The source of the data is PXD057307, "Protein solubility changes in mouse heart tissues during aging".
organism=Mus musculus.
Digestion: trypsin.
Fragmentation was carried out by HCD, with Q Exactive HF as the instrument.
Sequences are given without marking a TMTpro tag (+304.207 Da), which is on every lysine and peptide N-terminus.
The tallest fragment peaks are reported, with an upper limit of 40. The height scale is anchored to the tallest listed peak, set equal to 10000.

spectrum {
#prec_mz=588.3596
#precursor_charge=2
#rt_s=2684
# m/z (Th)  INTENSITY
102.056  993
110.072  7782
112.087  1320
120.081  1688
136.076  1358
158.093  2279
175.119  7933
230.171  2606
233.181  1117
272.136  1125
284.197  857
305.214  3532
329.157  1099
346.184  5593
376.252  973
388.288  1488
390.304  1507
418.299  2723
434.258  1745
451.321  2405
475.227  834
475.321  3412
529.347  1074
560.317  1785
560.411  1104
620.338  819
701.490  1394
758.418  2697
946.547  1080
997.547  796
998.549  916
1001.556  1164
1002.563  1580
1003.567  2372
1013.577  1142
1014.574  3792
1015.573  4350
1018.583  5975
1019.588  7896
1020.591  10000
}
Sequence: AVIIEGNR [confident]
Modifications: only the fixed ones | Molecular formula: C45[13C]7H91N13[15N]2O15 | Mass error: +4.4 ppm | Explained intensity: 30% | Backbone bonds with an ion: 5 of 7 | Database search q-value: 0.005 | Protein's organism: Mus musculus | Order not fixed by the main ion series: G6-N7
Ions assigned: 102.056 [imm. E], 112.087 [imm. R-17], 158.093 [y1-17], 175.119 [y1], 272.136 [y2-17], 305.214 [intact tag], 329.157 [y3-17], 346.184 [y3], 376.252 [b1], 475.227 [y4], 475.321 [b2], 560.411 [a3], 701.490 [b4]